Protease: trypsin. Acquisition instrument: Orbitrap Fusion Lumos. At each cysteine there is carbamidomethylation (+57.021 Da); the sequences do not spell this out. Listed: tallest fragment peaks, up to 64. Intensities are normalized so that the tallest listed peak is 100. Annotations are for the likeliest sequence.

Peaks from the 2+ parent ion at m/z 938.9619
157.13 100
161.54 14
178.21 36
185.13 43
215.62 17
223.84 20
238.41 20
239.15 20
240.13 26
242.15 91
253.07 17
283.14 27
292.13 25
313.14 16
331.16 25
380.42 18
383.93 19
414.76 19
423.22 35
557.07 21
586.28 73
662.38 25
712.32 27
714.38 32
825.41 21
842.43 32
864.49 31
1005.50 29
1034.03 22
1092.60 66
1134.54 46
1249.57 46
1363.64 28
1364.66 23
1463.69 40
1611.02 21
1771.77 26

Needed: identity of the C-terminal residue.
Lysine, i.e. K.

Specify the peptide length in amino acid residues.
Number of residues: 16.

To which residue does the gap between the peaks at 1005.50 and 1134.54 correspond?
A difference of 129.04 is observed; it matches glutamate (E), residue mass 129.04.

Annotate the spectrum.
423.22 (y3+ +FEK) | 586.28 (y4+ +Y) | 714.38 (y5+ +K) | 842.43 (y6+ +Q) | 1005.50 (y7+ +Y) | 1134.54 (y8+ +E) | 1249.57 (y9+ +D) | 1463.69 (y11+ +TL) | 185.13 (b2+ +AI) | 242.15 (b3+ +G) | 825.41 (y6-NH3+) | 157.13 (a2+) | 292.13 (internal YQ)

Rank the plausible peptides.
1. AIGATTLDEYQKYFEK | 99%

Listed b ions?
b2 and b3.

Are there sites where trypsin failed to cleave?
1, C-terminal to K12.

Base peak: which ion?
The ion at m/z 157.13 is a2+, corresponding to the first 2 residues (AI), charge 1+, minus CO.